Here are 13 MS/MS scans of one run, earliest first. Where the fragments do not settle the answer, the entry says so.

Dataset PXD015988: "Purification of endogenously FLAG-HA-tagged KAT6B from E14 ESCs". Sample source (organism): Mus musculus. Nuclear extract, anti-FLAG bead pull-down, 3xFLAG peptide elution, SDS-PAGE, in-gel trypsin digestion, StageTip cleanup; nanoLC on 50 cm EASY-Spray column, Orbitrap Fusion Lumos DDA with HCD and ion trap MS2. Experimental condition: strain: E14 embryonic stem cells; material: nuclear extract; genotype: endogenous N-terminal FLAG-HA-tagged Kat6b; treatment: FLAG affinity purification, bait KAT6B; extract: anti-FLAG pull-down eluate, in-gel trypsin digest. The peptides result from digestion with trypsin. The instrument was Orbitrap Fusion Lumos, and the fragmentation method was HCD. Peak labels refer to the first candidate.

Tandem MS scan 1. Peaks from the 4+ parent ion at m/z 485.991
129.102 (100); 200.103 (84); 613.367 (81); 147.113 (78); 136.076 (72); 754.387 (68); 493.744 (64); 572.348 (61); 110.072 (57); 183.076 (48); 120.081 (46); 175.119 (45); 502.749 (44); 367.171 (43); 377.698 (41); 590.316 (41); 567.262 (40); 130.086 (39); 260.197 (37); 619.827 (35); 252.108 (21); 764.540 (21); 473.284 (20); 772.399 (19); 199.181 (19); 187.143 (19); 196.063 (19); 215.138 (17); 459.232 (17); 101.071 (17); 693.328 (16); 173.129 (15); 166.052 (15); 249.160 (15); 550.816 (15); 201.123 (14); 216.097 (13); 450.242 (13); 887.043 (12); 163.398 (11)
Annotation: 147.113 [y1] | 260.197 [y2] | 590.316 [y5] | 252.108 [b2] | 367.171 [b7(2+)] | 459.232 [b9(2+)] | 502.749 [b10(2+)] | 129.102 [y1-H2O] | 130.086 [y1-NH3] | 493.744 [b10-H2O(2+)] | 567.262 [b11-H2O(2+)] | 101.071 [imm. Q] | 110.072 [imm. H]
Matches:
#1 NHAVSSHIASM(+15.99)LSSQDLK (prob. 90%)
Mods: oxidation on M11; Species: Mus musculus

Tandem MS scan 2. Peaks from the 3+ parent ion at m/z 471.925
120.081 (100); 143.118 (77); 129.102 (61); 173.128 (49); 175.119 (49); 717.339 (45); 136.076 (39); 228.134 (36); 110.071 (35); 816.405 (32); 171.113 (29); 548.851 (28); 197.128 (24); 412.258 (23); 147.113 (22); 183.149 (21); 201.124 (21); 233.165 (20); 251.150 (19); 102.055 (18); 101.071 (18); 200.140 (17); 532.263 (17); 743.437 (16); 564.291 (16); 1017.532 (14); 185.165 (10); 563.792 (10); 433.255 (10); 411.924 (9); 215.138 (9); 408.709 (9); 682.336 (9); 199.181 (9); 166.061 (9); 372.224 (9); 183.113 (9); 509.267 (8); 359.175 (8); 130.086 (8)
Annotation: 175.119 [y1] | 532.263 [y4] | 717.339 [y6] | 359.175 [y6(2+)] | 816.405 [y7] | 408.709 [y7(2+)] | 171.113 [b2] | 563.792 [y10-H2O(2+)] | 143.118 [a2] | 101.071 [imm. Q] | 110.071 [imm. H] | 136.076 [imm. Y]
Matches:
#1 GIVQSIVGQGYHR (prob. 90%)
Mods: none; Species: Mus musculus

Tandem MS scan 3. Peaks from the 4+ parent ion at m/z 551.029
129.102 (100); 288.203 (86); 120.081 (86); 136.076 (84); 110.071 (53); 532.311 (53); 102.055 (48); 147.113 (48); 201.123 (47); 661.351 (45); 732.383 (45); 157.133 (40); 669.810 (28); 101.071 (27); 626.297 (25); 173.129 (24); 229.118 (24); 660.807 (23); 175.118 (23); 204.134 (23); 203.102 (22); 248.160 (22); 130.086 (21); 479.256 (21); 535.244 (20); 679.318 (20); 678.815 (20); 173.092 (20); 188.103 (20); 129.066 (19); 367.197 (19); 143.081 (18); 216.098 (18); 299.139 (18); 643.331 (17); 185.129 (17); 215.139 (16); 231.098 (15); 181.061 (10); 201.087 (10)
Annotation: 147.113 [y1] | 248.160 [y2] | 532.311 [y5] | 661.351 [y6] | 732.383 [y7] | 231.098 [b2] | 535.244 [b9(2+)] | 678.815 [b12(2+)] | 129.102 [y1-H2O] | 130.086 [y1-NH3] | 626.297 [b11-H2O(2+)] | 669.810 [b12-H2O(2+)] | 203.102 [a2] | 102.055 [imm. E] | 110.071 [imm. H] | 679.318 [b12(2+) isotope]
Matches:
#1 TEKEEDHISISSLAEGNITK (prob. 90%)
Mods: none; Species: Mus musculus

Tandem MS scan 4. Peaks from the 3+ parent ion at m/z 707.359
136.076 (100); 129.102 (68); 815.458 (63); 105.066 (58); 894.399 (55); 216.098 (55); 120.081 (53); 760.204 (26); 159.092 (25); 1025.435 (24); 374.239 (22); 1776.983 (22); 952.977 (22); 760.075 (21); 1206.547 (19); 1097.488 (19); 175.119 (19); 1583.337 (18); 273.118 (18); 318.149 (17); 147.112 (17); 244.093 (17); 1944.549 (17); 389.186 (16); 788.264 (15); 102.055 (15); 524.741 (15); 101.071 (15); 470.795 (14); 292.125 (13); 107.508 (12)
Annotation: 147.112 [y1] | 374.239 [y4] | 815.458 [y8] | 952.977 [y18(2+)] | 216.098 [b2] | 273.118 [b3] | 1206.547 [b11] | 129.102 [y1-H2O] | 101.071 [imm. Q] | 102.055 [imm. E] | 136.076 [imm. Y]
Matches:
#1 SQGNVDNKEYAVNEVVGGIK (prob. 90%)
Mods: none; Species: Mus musculus

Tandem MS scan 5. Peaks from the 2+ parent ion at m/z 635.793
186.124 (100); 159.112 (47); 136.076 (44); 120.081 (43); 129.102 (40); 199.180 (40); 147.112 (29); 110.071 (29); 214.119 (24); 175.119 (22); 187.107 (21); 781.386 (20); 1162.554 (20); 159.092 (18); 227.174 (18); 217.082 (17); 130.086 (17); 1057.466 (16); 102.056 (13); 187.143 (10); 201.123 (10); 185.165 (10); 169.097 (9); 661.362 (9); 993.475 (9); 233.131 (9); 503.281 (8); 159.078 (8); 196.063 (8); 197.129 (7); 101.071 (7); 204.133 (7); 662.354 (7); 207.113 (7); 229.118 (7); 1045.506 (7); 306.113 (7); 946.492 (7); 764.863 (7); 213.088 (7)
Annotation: 147.112 [y1] | 503.281 [y4] | 781.386 [y6] | 1057.466 [y8] | 214.119 [b2] | 129.102 [y1-H2O] | 130.086 [y1-NH3] | 993.475 [y8-CH4SO] | 186.124 [a2] | 102.056 [imm. E] | 120.081 [imm. F]
Matches:
#1 NVEM(+15.99)FMNIEK (prob. 90%)
Mods: oxidation on M4; Species: Mus musculus

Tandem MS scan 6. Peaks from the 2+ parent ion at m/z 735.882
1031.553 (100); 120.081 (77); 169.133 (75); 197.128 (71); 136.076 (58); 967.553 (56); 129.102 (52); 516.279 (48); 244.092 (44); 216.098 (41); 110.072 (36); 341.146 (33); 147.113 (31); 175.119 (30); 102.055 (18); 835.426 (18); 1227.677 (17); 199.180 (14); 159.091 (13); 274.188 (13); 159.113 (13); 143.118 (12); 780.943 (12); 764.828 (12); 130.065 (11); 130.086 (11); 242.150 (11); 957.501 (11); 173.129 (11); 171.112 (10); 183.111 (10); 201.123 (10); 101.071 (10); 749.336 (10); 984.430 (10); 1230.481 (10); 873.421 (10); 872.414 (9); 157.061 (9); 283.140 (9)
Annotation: 175.119 [y1] | 835.426 [y7] | 1031.553 [y9] | 516.279 [y9(2+)] | 1227.677 [y11] | 244.092 [b2] | 341.146 [b3] | 967.553 [y9-CH4SO] | 216.098 [a2] | 102.055 [imm. E]
Matches:
#1 NEPVPVTLAM(+15.99)VER (prob. 90%)
Mods: oxidation on M10; Species: Mus musculus

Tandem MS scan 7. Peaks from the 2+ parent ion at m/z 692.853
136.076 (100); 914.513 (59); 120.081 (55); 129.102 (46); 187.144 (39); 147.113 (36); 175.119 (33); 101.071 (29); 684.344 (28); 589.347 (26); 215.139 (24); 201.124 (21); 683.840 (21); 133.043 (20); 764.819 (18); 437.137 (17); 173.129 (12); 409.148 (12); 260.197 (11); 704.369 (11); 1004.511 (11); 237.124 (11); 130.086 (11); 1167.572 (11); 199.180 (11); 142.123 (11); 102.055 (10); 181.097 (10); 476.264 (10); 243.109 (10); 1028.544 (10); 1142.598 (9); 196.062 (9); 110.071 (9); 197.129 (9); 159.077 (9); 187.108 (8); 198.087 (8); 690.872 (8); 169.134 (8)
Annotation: 175.119 [y1] | 476.264 [y4] | 589.347 [y5] | 704.369 [y6] | 914.513 [y8] | 1028.544 [y9] | 1142.598 [y10] | 243.109 [b2] | 101.071 [a1] | 683.840 [precursor-H2O(2+)] | 684.344 [precursor-NH3(2+)]
Matches:
#1 QNNNPLDLAVMR (prob. 99%)
Mods: none; Species: Mus musculus

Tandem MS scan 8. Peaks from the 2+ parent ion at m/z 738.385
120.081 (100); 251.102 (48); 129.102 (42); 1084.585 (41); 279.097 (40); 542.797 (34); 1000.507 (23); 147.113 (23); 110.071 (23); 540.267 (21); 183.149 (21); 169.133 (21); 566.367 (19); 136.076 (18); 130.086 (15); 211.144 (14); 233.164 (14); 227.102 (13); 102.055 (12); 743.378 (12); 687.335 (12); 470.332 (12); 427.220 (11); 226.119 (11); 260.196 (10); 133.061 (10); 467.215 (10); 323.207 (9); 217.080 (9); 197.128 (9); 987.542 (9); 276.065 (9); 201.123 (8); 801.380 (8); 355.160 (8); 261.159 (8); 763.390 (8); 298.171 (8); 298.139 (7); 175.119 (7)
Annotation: 147.113 [y1] | 987.542 [y9] | 1084.585 [y10] | 542.797 [y10(2+)] | 279.097 [b2] | 129.102 [y1-H2O] | 130.086 [y1-NH3] | 251.102 [a2] | 226.119 [int PGA] | 355.160 [int PGAE] | 102.055 [imm. E] | 136.076 [imm. Y]
Matches:
#1 DYIPGAEVLELEK (prob. 90%)
Mods: none; Species: Mus musculus

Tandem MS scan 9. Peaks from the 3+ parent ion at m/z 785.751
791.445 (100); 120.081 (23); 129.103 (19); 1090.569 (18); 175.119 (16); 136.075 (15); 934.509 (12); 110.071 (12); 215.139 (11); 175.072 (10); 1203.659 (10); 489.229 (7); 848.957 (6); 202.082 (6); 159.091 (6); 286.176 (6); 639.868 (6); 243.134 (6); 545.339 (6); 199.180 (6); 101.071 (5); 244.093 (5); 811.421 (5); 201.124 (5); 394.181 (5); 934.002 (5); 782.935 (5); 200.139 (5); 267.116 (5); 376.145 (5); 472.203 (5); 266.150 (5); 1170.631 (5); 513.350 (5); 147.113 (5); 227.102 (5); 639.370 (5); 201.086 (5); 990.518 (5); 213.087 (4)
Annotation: 175.119 [y1] | 545.339 [y4] | 1090.569 [y9] | 1203.659 [y10] | 791.445 [y14(2+)] | 848.957 [y15(2+)] | 934.002 [y17(2+)] | 175.072 [b2] | 376.145 [b4] | 489.229 [b5] | 782.935 [y14-NH3(2+)] | 244.093 [b3-H2O] | 472.203 [b5-NH3] | 202.082 [int SN] | 213.087 [int DP] | 215.139 [int LT] | 243.134 [int LE] | 266.150 [int PPA]
Matches:
#1 SSSNLGLDPPALLTTEVDKLER (prob. 90%)
Mods: none; Species: Mus musculus

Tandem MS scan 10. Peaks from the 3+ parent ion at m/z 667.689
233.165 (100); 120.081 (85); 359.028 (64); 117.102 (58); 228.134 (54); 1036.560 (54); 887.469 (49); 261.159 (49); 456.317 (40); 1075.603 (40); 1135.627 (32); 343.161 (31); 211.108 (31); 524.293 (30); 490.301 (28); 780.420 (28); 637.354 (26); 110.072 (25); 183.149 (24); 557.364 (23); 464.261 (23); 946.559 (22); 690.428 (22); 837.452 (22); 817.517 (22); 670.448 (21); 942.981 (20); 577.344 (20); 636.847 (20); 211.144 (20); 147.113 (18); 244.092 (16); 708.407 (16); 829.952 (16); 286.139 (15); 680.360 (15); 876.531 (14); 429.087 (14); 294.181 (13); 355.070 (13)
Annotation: 464.261 [y4] | 577.344 [y5] | 690.428 [y6] | 876.531 [y8] | 1036.560 [y9] | 1135.627 [y10] | 636.847 [y11(2+)] | 680.360 [y12(2+)] | 780.420 [y14(2+)] | 829.952 [y15(2+)] | 887.469 [y16(2+)] | 228.134 [b2] | 343.161 [b3] | 942.981 [y17-NH3(2+)] | 211.108 [b2-NH3] | 244.092 [int QD] | 110.072 [imm. H] | 120.081 [imm. F] | 637.354 [y11(2+) isotope]
Matches:
#1 VQDVSLSHVC(+57.02)SVLLAFAR (prob. 99%)
Mods: carbamidomethylation on C10; Species: Mus musculus

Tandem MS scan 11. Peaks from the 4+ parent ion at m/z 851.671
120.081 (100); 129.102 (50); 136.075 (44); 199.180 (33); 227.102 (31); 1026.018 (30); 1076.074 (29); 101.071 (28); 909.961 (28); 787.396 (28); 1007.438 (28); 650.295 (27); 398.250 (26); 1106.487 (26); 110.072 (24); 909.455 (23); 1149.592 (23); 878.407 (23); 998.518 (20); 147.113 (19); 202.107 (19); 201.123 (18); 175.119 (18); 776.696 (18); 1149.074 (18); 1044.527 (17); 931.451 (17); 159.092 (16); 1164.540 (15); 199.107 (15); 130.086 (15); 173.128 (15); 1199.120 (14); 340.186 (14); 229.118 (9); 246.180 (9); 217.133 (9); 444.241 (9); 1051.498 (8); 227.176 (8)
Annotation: 175.119 [y1] | 931.451 [y8] | 1044.527 [y9] | 787.396 [y14(2+)] | 909.455 [y16(2+)] | 444.241 [b4] | 101.071 [imm. Q] | 110.072 [imm. H] | 120.081 [imm. F] | 909.961 [y16(2+) isotope]
Matches:
#1 TTQLIEMLHADM(+15.99)SVPFPEGFVIANDVDNKR (prob. 30%)
#2 TTQLIEM(+15.99)LHADMSVPFPEGFVIANDVDNKR (prob. 30%)
The doubt is over which residue is modified.

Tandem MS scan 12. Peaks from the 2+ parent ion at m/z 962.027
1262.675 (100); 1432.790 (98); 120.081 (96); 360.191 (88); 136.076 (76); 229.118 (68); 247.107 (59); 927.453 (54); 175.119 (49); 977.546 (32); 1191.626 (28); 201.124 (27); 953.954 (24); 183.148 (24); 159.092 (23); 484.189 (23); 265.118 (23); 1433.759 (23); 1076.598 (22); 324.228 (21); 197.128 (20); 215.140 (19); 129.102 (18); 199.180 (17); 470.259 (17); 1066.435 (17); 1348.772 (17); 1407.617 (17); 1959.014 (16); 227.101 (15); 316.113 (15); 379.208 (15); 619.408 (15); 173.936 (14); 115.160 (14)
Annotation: 175.119 [y1] | 977.546 [y8] | 1076.598 [y9] | 1191.626 [y10] | 1262.675 [y11] | 1432.790 [y13] | 265.118 [b2] | 247.107 [b2-H2O] | 360.191 [b3-H2O] | 197.128 [int TL-H2O] | 201.124 [int VE-CO] | 215.140 [int TL] | 229.118 [int VE] | 136.076 [imm. Y]
Matches:
#1 YTLLGLADVEANYLIVR (prob. 90%)
Mods: none; Species: Mus musculus

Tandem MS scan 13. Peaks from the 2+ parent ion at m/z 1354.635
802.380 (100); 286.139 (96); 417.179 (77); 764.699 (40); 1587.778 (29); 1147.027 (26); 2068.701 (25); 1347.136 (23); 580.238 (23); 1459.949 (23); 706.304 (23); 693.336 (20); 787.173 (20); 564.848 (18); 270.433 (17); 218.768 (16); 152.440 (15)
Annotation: 802.380 [y6] | 286.139 [b3] | 417.179 [b4] | 580.238 [b5] | 693.336 [b6] | 1147.027 [b19(2+)]
Matches:
#1 (+42.01)-ATAMYLEHYLDSIENLPC(+57.02)ELQR (prob. 90%)
Mods: acetylation on the N-terminus and carbamidomethylation on C18; Species: Mus musculus